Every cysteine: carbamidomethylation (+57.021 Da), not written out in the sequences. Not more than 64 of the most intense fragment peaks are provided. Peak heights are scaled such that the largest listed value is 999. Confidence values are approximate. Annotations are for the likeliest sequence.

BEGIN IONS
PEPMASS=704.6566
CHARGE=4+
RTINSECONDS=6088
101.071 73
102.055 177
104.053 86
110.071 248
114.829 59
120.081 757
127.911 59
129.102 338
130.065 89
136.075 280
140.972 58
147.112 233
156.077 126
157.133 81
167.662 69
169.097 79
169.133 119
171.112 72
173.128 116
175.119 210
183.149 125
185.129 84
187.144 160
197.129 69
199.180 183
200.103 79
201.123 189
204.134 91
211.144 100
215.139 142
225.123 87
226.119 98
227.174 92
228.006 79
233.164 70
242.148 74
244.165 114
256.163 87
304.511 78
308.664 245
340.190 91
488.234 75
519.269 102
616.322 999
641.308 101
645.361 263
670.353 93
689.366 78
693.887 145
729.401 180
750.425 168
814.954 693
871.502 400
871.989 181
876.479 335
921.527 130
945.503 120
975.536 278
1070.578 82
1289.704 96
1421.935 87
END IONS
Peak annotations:
ion	m/z
imm(Q)	101.071
imm(E)	102.055
imm(H)	110.071
imm(F)	120.081
int(IA-CO)	157.133
int(PA)	169.097
y1	175.119
int(PI-CO)	183.149
int(IA)	185.129
int(AQ)	200.103
int(PI)	211.144
int(QL)	242.148
y5^2+	308.664
y4	519.269
y5	616.322
b12^2+	645.361
b13^2+	693.887
y6	729.401
b14^2+	750.425
b15^2+	814.954
b16^2+	871.502
y7	876.479
y8	975.536
b12	1289.704
Plausible peptides:
1) KAQLVVIAHDVDPIELVVFLPALCR - 90%
PTMs: only the fixed ones
Calculated monoisotopic mass: 2814.5830 Da
Mass error: +5.1 ppm
Share of listed intensity explained: 58%
Backbone bonds with an ion: 11 of 24
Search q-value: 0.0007
Source protein: Large ribosomal subunit protein eL8 (RPL7A, P62424)
Residues the ladder does not order: K1-D12, A22-C24

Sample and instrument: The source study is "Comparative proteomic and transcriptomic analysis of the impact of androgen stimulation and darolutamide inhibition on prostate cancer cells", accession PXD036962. Sample organism: Homo sapiens. Sample details: strain: VCaP; material: prostate cancer cell line. Enzymatic digestion was performed using trypsin. Peptides were fragmented with HCD and the spectra were recorded on Q Exactive Plus.